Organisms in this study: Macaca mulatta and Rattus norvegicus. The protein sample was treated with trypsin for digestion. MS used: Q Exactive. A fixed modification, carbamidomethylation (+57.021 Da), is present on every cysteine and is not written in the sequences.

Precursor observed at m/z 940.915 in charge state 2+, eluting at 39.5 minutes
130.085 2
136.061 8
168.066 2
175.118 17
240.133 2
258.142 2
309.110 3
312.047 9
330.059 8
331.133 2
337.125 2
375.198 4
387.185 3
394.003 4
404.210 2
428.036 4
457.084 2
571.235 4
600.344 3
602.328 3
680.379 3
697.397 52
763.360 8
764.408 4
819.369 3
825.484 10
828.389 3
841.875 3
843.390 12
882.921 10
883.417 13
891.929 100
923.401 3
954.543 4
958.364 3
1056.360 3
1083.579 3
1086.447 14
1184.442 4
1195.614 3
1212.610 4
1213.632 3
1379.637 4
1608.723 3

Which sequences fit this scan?
KEES(+79.97)DEEEKPPKAER, probability 99%

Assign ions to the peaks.
175.12  y_1
375.20  y_3
600.34  y_5
697.40  y_6
825.48  y_7
954.54  y_8
1083.58  y_9
1212.61  y_10
258.14  b_2
387.19  b_3
1056.36  b_8
1184.44  b_9
680.38  y_6-NH3
1195.61  y_10-NH3
763.36  y_13-H3PO4++
240.13  b_2-H2O
571.24  b_5-H3PO4
958.36  b_8-H3PO4
1086.45  b_9-H3PO4
1608.72  b_14-H3PO4
891.93  precursor-H3PO4++